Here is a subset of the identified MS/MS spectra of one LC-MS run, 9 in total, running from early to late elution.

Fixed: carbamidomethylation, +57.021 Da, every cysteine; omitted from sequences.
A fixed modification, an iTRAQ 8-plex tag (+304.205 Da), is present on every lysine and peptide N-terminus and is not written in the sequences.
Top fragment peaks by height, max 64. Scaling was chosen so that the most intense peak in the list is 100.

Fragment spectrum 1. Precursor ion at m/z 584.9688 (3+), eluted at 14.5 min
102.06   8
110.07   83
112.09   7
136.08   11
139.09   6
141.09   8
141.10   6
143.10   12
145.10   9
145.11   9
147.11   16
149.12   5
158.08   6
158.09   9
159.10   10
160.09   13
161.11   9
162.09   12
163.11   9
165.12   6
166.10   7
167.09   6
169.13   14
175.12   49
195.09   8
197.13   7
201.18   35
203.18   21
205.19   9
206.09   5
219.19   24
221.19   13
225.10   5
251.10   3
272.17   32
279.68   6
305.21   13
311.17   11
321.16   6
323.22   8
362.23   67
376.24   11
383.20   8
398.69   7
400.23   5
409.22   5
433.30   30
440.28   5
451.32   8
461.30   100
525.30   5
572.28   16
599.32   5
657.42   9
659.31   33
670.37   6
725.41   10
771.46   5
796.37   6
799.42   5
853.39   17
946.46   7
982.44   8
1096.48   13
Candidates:
  GVPVNEGHSYAYR (confidence 0.99)
Chemical formula: C71[13C]7H117N22[15N]O23 | Intensity explained: 59%
Explained peaks: y1 (175.12), y3 (409.22), y4 (572.28), y5 (659.31), y6 (796.37), y6²⁺ (398.69), y7 (853.39), y8 (982.44), y9 (1096.48), b1 (362.23), b2 (461.30), b4 (657.42), b5 (771.46), y1-NH3 (158.09), y2-NH3 (321.16), a2 (433.30), internal GH-CO (167.09), internal VP-CO (169.13), internal GH (195.09), internal VP (197.13), internal HS (225.10), internal SY (251.10), internal PVN (311.17), imm(E) (102.06), imm(H) (110.07), imm(R-NH3) (112.09), imm(Y) (136.08)

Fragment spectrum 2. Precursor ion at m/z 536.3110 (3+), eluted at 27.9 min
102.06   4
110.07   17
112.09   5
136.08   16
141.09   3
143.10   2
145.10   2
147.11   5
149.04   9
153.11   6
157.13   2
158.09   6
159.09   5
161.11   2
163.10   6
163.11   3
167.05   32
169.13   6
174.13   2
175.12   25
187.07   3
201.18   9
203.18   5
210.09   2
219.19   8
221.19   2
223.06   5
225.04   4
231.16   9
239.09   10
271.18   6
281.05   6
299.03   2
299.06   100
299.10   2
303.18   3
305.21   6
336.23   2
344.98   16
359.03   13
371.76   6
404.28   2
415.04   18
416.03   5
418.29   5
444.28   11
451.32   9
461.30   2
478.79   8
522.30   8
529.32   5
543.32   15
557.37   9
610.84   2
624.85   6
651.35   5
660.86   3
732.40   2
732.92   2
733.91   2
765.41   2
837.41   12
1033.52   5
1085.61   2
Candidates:
  RLPVGEEYAIR (confidence 0.99)
Chemical formula: C65[13C]7H119N20[15N]O20 | Intensity explained: 29%
Explained peaks: y1 (175.12), y4 (522.30), y5 (651.35), y7 (837.41), y9 (1033.52), b1²⁺ (231.16), b3²⁺ (336.23), b6²⁺ (478.79), b7 (1085.61), b7²⁺ (543.32), b8²⁺ (624.85), y1-NH3 (158.09), y2-NH3 (271.18), b2-NH3 (557.37), imm(E) (102.06), imm(R-NH3) (112.09), imm(Y) (136.08), cleaved tag (305.21)

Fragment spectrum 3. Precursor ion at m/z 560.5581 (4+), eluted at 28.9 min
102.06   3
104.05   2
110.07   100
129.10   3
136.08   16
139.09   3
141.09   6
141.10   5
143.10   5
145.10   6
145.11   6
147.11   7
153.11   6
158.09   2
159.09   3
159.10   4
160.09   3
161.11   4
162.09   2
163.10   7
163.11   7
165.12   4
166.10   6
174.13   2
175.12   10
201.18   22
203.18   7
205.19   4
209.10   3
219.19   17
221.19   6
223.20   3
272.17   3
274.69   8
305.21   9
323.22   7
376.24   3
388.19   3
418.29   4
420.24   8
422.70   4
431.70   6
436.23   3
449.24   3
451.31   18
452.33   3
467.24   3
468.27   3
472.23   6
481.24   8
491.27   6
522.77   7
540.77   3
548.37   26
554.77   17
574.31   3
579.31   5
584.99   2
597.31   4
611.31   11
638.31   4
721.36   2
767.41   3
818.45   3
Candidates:
  DAM(ox)HSVFLYHAVPK (confidence 0.99)
Chemical formula: C89[13C]14H159N25[15N]2O26S | Intensity explained: 53%
Explained peaks: y1 (451.31), y2 (548.37), y2²⁺ (274.69), b1 (420.24), b2 (491.27), b3 (638.31), b4²⁺ (388.19), b5²⁺ (431.70), b6²⁺ (481.24), b7²⁺ (554.77), b8²⁺ (611.31), b3-CH4SO (574.31), b5-H2O²⁺ (422.70), b6-H2O²⁺ (472.23), internal HA (209.10), imm(M) (104.05), imm(H) (110.07), imm(Y) (136.08), cleaved tag (305.21)

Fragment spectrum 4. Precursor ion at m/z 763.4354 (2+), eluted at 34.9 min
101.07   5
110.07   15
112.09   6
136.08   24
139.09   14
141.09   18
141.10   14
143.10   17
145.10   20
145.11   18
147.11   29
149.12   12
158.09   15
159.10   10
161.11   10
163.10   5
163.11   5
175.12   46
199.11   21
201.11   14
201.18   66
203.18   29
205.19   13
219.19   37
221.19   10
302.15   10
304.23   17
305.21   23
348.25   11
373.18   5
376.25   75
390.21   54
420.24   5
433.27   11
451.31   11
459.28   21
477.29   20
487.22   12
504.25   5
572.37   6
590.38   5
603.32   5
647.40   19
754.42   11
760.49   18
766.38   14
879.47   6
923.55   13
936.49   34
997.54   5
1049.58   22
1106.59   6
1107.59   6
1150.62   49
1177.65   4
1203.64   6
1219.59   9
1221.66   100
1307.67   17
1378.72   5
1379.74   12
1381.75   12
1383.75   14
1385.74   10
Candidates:
  ATLGLYVNAGSR (confidence 0.99)
Chemical formula: C60[13C]7H112N19[15N]O20 | Intensity explained: 43%
Explained peaks: y1 (175.12), y4 (390.21), y5 (504.25), y6 (603.32), y7 (766.38), y8 (879.47), y9 (936.49), y10 (1049.58), y11 (1150.62), b1 (376.25), b2 (477.29), b3 (590.38), b4 (647.40), b5 (760.49), b6 (923.55), y1-NH3 (158.09), y3-NH3 (302.15), y4-NH3 (373.18), y5-NH3 (487.22), b2-H2O (459.28), b3-H2O (572.37), a1 (348.25), precursor-H2O²⁺ (754.42), imm(R-NH3) (112.09), imm(Y) (136.08)

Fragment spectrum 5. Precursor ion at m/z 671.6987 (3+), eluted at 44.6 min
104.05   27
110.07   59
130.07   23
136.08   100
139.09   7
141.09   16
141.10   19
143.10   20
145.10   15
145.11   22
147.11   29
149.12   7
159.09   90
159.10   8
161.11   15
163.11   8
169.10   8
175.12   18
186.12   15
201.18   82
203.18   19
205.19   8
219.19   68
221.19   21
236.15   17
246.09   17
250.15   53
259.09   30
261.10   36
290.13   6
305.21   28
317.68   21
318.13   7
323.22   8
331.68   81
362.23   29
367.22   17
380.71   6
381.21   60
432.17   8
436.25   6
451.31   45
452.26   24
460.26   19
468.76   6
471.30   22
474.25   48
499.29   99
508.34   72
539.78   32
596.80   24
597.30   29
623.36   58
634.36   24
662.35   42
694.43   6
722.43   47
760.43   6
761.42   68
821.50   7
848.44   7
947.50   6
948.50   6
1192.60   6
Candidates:
  GHYVWMNVVDGK (confidence 0.99)
Chemical formula: C78[13C]14H141N23[15N]2O23S | Intensity explained: 65%
Explained peaks: y1 (451.31), y2 (508.34), y3 (623.36), y4 (722.43), y5 (821.50), b1 (362.23), b2 (499.29), b2²⁺ (250.15), b3 (662.35), b3²⁺ (331.68), b4 (761.42), b4²⁺ (381.21), b5 (947.50), b5²⁺ (474.25), b6²⁺ (539.78), b7 (1192.60), b7²⁺ (596.80), a2 (471.30), a3 (634.36), internal MN (246.09), internal WM-CO (290.13), internal WM (318.13), internal WMN (432.17), imm(M) (104.05), imm(H) (110.07), imm(Y) (136.08), imm(W) (159.09), cleaved tag (305.21), b7²⁺ isotope (597.30), b5 isotope (948.50)

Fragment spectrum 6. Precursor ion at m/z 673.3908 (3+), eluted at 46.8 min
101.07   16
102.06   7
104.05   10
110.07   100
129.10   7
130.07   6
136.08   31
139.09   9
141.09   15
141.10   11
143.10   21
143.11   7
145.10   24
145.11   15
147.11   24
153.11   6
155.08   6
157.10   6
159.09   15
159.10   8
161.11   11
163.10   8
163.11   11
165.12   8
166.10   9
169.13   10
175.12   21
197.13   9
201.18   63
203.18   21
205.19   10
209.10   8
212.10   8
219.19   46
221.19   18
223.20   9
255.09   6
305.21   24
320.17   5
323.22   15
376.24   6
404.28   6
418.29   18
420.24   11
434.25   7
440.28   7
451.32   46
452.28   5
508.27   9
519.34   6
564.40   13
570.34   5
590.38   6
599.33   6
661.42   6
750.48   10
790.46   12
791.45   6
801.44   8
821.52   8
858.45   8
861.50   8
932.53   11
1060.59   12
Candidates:
  LTAAEAAQHAWLK (confidence 0.99)
Chemical formula: C78[13C]14H148N24[15N]2O24 | Intensity explained: 36%
Explained peaks: y1 (451.32), y2 (564.40), y3 (750.48), y4 (821.52), b1 (418.29), b2 (519.34), b3 (590.38), b4 (661.42), b5 (790.46), b6 (861.50), b7 (932.53), b8 (1060.59), b9²⁺ (599.33), imm(Q) (101.07), imm(E) (102.06), imm(H) (110.07), imm(W) (159.09), cleaved tag (305.21)

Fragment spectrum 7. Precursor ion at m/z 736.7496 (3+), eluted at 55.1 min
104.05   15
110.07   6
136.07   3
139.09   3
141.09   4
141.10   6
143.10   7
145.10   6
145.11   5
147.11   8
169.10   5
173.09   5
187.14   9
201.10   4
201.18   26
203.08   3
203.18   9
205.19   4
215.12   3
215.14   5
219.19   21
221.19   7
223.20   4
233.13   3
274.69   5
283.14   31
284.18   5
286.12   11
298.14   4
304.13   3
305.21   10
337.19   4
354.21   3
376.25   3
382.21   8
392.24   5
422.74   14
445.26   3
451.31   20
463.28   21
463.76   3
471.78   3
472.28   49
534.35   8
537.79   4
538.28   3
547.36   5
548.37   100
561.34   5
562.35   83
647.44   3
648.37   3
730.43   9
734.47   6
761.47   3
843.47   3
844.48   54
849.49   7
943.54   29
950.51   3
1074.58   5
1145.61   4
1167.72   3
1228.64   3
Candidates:
  SAVPANVMATLDSVPK (confidence 0.90)
Chemical formula: C83[13C]14H166N24[15N]2O29S | Intensity explained: 64%
Explained peaks: y1 (451.31), y2 (548.37), y2²⁺ (274.69), y3 (647.44), y4 (734.47), y5 (849.49), b1 (392.24), b2 (463.28), b3 (562.35), b5 (730.43), b6 (844.48), b7 (943.54), b8 (1074.58), b9 (1145.61), b2-H2O (445.26), b10-H2O (1228.64), a3 (534.35), internal PA-CO (141.10), internal PA (169.10), internal AT (173.09), internal TL-CO (187.14), internal MA (203.08), internal TL (215.14), internal PAN (283.14), internal VPAN (382.21), imm(M) (104.05), cleaved tag (305.21)

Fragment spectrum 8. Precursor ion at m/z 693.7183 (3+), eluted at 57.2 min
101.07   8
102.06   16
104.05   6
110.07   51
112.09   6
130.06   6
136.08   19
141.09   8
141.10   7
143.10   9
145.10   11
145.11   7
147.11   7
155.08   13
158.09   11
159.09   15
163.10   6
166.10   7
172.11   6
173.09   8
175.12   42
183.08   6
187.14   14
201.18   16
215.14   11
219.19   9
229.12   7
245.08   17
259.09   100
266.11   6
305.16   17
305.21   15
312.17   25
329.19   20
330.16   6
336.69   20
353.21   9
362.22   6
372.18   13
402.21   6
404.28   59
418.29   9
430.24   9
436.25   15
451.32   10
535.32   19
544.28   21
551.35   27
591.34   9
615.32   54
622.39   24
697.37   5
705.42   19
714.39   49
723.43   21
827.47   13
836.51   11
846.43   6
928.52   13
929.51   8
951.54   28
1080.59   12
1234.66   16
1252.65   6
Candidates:
  VFATLDEATLVANTPGR (confidence 0.99)
Chemical formula: C85[13C]7H151N24[15N]O29 | Intensity explained: 55%
Explained peaks: y1 (175.12), y3 (329.19), y4 (430.24), y5 (544.28), y6 (615.32), y7 (714.39), y8 (827.47), y9 (928.52), b1 (404.28), b2 (551.35), b3 (622.39), b4 (723.43), b5 (836.51), b6 (951.54), b7 (1080.59), y1-NH3 (158.09), y3-NH3 (312.17), y7-NH3 (697.37), b4-H2O (705.42), b9-H2O (1234.66), internal PG (155.08), internal AT (173.09), internal TL-CO (187.14), internal TL (215.14), internal LD (229.12), internal DE (245.08), internal TLD (330.16), imm(E) (102.06), imm(R-NH3) (112.09)

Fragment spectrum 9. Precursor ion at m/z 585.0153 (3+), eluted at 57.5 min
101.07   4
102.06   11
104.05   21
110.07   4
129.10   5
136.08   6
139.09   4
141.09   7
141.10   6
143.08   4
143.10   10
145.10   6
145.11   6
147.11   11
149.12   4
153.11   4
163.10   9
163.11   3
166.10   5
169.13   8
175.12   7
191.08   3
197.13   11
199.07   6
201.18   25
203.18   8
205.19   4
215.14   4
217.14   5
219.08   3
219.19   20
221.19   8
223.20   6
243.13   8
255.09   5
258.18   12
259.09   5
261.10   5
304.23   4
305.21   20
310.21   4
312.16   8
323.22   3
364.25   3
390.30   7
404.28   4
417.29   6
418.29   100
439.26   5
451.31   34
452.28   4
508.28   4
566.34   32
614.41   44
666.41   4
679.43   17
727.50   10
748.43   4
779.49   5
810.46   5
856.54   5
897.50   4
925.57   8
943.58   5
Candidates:
  IPVIESMLDK (confidence 0.99)
Chemical formula: C65[13C]14H137N17[15N]2O22S | Intensity explained: 58%
Explained peaks: y1 (451.31), y2 (566.34), y3 (679.43), y4 (810.46), y5 (897.50), b1 (418.29), b3 (614.41), b4 (727.50), b5 (856.54), b6 (943.58), b6-H2O (925.57), a1 (390.30), internal PV-CO (169.13), internal SM-CO (191.08), internal PV (197.13), internal IE-CO (215.14), internal SM (219.08), internal IE (243.13), internal PVI (310.21), internal PVIE (439.26), imm(E) (102.06), imm(M) (104.05), cleaved tag (305.21)

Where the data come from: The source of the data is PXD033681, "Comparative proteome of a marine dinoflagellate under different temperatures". This one is from Prorocentrum donghaiense. Sample conditions: material: cells; medium: K medium in filtered seawater (30 psu); itraq mix: 19, 22, 25 and 28 °C, two biological replicates each. The enzyme used for digestion was trypsin. Instrument used: Q Exactive. Fragmentation used: HCD.